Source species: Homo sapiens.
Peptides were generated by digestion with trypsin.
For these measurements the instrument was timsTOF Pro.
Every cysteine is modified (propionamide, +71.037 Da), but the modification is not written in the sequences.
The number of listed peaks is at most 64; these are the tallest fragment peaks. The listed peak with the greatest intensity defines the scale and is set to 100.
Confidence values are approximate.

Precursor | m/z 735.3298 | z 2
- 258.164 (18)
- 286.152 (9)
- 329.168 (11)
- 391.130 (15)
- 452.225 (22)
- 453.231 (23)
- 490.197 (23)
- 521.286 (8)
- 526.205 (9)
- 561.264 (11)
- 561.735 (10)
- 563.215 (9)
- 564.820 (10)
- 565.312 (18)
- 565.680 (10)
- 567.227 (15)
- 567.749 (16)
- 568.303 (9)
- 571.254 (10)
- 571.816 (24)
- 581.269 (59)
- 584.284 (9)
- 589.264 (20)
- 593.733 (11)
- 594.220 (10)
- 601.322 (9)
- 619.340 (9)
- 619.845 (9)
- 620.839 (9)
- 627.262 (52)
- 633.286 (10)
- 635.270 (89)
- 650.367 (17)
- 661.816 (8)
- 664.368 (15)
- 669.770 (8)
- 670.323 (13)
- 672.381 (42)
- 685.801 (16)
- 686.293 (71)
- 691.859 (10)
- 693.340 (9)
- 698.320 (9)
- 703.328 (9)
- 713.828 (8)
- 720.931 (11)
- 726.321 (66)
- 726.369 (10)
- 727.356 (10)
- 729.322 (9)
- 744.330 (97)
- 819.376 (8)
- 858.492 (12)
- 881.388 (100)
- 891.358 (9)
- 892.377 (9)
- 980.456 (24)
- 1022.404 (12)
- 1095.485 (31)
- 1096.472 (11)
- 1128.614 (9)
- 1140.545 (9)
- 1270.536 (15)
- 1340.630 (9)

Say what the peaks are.
452.225	y3
581.269	y4
744.330	y5
881.388	y6
980.456	y7
1095.485	y8
635.270	y9^2
490.197	b4
589.264	b5
726.321	b6
571.254	b5-H2O
391.130	TCD internal
526.205	CDVH internal

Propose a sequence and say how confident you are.
VTCDVHYENYR
Est. probability: 0.99

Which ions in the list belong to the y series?
y3, y4, y5, y6, y7, y8 and y9.

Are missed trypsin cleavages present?
Zero.

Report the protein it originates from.
Septin-5 (SEPTIN5, Q99719), residues 298 to 308.

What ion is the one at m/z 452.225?
For m/z 452.225, the assignment is y3: the last 3 residues (NYR), charge 1+.